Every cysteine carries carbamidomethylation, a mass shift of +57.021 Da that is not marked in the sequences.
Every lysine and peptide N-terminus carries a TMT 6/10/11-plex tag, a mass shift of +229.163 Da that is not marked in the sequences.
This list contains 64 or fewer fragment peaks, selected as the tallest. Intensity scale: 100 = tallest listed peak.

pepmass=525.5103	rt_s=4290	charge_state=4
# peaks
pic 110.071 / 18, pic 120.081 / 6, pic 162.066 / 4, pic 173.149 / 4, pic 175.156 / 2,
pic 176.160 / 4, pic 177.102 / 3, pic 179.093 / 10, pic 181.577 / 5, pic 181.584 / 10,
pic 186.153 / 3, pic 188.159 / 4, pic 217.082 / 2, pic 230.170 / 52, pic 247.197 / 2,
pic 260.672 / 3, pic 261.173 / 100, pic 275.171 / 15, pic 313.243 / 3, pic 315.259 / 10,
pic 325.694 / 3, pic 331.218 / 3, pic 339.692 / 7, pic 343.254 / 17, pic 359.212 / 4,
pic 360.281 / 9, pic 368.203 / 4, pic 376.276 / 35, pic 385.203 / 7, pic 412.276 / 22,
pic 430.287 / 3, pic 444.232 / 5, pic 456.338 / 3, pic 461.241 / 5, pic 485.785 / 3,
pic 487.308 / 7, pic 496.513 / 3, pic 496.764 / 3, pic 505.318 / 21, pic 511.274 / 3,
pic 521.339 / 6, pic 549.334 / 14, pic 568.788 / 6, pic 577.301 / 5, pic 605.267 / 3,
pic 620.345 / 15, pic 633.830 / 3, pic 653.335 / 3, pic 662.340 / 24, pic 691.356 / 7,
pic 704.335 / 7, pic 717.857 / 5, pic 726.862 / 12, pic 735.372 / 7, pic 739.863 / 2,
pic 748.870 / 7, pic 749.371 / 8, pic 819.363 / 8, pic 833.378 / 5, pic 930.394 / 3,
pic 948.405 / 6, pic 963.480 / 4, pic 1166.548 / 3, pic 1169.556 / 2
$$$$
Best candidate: LS[Phospho]HEGFRDIDDEK
Confidence: confident, 99%
Modified residues: phosphorylation on S2; Molecular formula: C82[13C]8H142N21[15N]2O32P; Calculated mass: 2098.0138 Da; Share of listed intensity explained: 56%; Cleavages seen: 9 of 12; Protein match: 26S protease regulatory subunit 6A, putative (PF3D7_1130400, Q8II60); Position in protein: 105-117; Neutral mass: 2098.012 Da
Annotation: 230.170 -> cleaved tag, 376.276 -> y1, 662.340 -> y9++, 412.276 -> b2-H3PO4, 505.318 -> y2, 110.071 -> Imm-H, 343.254 -> b1, 275.171 -> b3-H3PO4++, 620.345 -> y3, 549.334 -> b3-H3PO4, 726.862 -> y10++, 315.259 -> a1, 749.371 -> b11-H3PO4++ M+1, 748.870 -> b11-H3PO4++, 487.308 -> y2-H2O, 339.692 -> b4-H3PO4++, 691.356 -> b10-H3PO4++, 735.372 -> y4, 120.081 -> Imm-F, 833.378 -> b5, 577.301 -> b8-H3PO4++, 717.857 -> y10-H2O++, 368.203 -> b5-H3PO4++, 963.480 -> y6, 633.830 -> y8++, 653.335 -> y9-H2O++

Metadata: Material from Plasmodium falciparum 3D7 was analysed. Recorded for this sample: strain: 3D7 DiCre PP7-HA:loxP; material: schizonts (saponin-lysed parasite pellet); medium: RPMI 1640 with Albumax II in human erythrocytes; extract: SMOAC phosphopeptide enrichment, basic reversed-phase fractionation; tmt channels: vehicle (DMSO) vs rapamycin-induced PP7 disruption, 5 each; fraction: fraction 4. Digestion was done with trypsin. MS2 spectra: HCD, acquired on Orbitrap Eclipse.